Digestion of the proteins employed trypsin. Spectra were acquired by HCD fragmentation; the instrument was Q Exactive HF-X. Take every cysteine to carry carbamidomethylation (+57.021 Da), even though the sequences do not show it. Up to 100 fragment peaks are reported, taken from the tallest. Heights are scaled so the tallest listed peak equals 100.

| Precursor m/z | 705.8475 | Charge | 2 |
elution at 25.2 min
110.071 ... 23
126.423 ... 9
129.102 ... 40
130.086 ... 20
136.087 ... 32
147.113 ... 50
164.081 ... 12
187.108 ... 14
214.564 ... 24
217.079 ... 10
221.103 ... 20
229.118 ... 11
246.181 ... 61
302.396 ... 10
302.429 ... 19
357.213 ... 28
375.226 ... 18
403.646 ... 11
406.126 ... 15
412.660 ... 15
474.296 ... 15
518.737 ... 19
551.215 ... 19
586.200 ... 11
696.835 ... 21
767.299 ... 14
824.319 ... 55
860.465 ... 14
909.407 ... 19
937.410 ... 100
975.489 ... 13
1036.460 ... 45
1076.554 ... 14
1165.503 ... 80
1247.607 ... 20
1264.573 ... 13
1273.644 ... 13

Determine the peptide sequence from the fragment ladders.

Since the precursor at m/z 705.8475 has charge 2+, its neutral mass is 1409.680 Da.

y ladder as read from the C-terminus, with water plus a proton (19.018) as the base:
y1 147.113: +128.095 = K
y2 246.181: +99.068 = V
y3 375.226: +129.045 = E
y4 474.296: +99.070 = V
y(n) 860.465: +386.169 = an unassigned stretch
y(n) 975.489: +115.024 = D
y(n) 1076.554: +101.065 = T
y(n) 1247.607: +171.053 = a mass that would fit G + N
From the final y ion to the full peptide (MH+): 163.08 = a gap consistent with Y

b ladder from the N-terminus, baseline proton = 1.007:
b1 164.081: +163.074 = a gap consistent with Y
b2 221.103: +57.022 = G
b(n) 551.215: +330.112 = an unassigned stretch
b(n) 767.299: +216.084 = a mass that would fit D + T, or E + S
b(n) 824.319: +57.020 = G
b(n) 937.410: +113.091 = L/I
b(n) 1036.460: +99.050 = V
b(n) 1165.503: +129.043 = E
b(n) 1264.573: +99.070 = V
What remains between the final b ion and the whole peptide (MH+, less water)? 128.10 = K

Across the two ladders, b 221.103 to the complement of y 1076.554: 114.04 = N

That gives <gap 163.074>GNTD<gap 216.084>GLVEVK; these steps do not settle the rest. Mass does not tell L from I, so L stands for either.

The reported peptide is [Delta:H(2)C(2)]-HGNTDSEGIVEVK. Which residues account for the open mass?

- [Delta:H(2)C(2)]-H: calculated 163.075, observed 163.074
- SE: calculated 216.075, observed 216.084
The peptide's calculated mass is 1409.679 Da.

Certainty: probable
Peak annotations: y1 (147.113), y2 (246.181), y3 (375.226), y4 (474.296), y8 (860.465), y9 (975.489), y10 (1076.554), y12 (1247.607), b1 (164.081), b2 (221.103), b5 (551.215), b7 (767.299), b8 (824.319), b8(2+) (412.660), b9 (937.410), b10 (1036.460), b10(2+) (518.737), b11 (1165.503), b12 (1264.573), y1-H2O (129.102), y1-NH3 (130.086), y3-H2O (357.213), a1 (136.087), a9 (909.407), p-H2O(2+) (696.835), int. VE (229.118), Imm-H (110.071)